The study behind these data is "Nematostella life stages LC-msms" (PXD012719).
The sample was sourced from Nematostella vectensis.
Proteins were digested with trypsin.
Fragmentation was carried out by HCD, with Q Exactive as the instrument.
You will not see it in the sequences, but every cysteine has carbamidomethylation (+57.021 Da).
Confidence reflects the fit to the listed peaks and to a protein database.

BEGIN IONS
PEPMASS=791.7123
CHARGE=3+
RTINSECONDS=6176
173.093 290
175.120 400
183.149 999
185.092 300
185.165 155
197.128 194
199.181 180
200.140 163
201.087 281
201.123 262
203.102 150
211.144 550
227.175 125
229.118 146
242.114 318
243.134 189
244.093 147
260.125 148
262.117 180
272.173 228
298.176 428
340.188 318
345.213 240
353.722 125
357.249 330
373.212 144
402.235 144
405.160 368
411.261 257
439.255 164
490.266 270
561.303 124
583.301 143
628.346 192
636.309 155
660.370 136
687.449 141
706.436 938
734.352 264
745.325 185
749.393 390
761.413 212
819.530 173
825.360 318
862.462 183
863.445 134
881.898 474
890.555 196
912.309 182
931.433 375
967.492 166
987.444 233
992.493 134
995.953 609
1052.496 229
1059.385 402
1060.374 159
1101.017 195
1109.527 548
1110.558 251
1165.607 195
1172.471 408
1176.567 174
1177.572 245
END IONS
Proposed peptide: ATPIEVLCENHPEEMATYLR, highly likely, 90%
PTMs: only the fixed ones
Precursor mass error: +0.4 ppm
Backbone bonds with an ion: 8 of 19
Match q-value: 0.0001
From protein: non-specific serine/threonine protein kinase (NEMVEDRAFT_v1g192152, A7SPP6)
Location: 273-292
Protein's organism: Nematostella vectensis
Observed mass: 2372.115 Da
Peak labels: 175.120 [y1], 1109.527 [y9], 825.360 [y13^2+], 881.898 [y14^2+], 931.433 [y15^2+], 995.953 [y16^2+], 1052.496 [y17^2+], 1101.017 [y18^2+], 734.352 [y18^3+], 173.093 [b2], 987.444 [y16-NH3^2+], 340.188 [internal PIE], 439.255 [internal PIEV]
Another precursor seems to contribute: SPLIIFSDCDMER, charge 2, m/z 791.86; its peaks: 185.092 [b2], 298.176 [b3], 411.261 [b4], 1059.385 [y8], 1172.471 [y9]